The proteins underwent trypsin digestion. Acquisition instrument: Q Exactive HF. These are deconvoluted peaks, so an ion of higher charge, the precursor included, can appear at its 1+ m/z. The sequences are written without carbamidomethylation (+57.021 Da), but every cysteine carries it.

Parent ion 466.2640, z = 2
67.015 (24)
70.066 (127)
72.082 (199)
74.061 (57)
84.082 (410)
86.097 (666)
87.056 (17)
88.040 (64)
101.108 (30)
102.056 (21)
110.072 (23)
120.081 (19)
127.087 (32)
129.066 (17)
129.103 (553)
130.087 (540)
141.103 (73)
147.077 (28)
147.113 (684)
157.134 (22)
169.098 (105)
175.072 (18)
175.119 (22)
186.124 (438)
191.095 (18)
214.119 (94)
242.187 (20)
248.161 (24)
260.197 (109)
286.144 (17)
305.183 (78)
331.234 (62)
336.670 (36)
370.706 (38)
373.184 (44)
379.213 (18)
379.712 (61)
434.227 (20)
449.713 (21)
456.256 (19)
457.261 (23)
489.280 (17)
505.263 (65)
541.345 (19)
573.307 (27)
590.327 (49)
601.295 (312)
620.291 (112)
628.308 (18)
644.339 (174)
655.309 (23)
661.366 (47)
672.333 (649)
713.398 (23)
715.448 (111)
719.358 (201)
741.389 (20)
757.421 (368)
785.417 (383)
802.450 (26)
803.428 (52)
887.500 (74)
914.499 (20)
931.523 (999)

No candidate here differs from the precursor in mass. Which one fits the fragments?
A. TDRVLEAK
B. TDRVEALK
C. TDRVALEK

Option B, TDRVEALK. Totals of matched b and y ions: 4 for A, 9 for B and 4 for C.

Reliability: confident
What each peak is: V immonium (72.082), a1 (74.061), K-NH3 immonium (84.082), L/I immonium (86.097), D immonium (88.040), K immonium (101.108), E immonium (102.056), y1-H2O (129.103), y1-NH3 (130.087), y1 (147.113), y2-H2O (242.187), y2 (260.197), y3 (331.234), b6^2 (336.670), b3 (373.184), internal RVEA (456.256), p-H2O^2 (457.261), b5 (601.295), a6 (644.339), b6-NH3 (655.309), b6 (672.333), y6 (715.448), a7 (757.421), b7 (785.417), p (931.523)